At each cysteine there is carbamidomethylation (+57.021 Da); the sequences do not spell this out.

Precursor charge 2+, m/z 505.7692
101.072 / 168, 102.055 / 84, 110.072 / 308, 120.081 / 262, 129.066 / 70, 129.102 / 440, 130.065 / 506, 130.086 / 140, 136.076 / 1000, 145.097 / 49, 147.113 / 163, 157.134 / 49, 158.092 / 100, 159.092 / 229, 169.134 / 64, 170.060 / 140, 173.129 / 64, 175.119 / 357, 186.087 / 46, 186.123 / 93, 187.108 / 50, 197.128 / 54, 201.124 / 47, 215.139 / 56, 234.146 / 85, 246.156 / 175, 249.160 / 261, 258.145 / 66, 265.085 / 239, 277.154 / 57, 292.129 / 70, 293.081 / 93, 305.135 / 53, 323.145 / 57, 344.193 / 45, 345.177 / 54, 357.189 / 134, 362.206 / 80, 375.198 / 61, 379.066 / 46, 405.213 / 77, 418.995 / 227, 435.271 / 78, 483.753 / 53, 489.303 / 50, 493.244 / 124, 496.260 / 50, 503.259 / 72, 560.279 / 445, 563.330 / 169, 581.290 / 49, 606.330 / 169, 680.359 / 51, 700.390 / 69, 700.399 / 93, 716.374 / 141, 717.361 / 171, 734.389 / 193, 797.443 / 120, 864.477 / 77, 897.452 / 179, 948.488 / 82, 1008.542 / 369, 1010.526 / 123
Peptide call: IYQLMQSK
Match confidence: near certain
Other possibilities: none
Calculated monoisotopic mass: 1009.5267 Da | Precursor mass error: -2.8 ppm | Protein: Prohibitin (Tb08.4A8.510, Q57UX1) | Residues: 147-154 | Organism: Trypanosoma brucei | Stretches of unproven order: none
Explained peaks: 101.072 Imm-Q; 129.102 y1-H2O; 130.086 y1-NH3; 136.076 Imm-Y; 147.113 y1; 234.146 y2; 249.160 a2; 277.154 b2; 344.193 y3-H2O; 345.177 y3-NH3; 362.206 y3; 405.213 b3; 493.244 y4; 606.330 y5; 716.374 y6-H2O; 717.361 y6-NH3; 734.389 y6; 897.452 y7

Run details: Origin (species): Trypanosoma brucei. Digestion of the proteins employed trypsin. The mass spectrometer used for acquisition was Q Exactive. Fragment m/z values are singly charged equivalents where a charge could be assigned, and as recorded otherwise.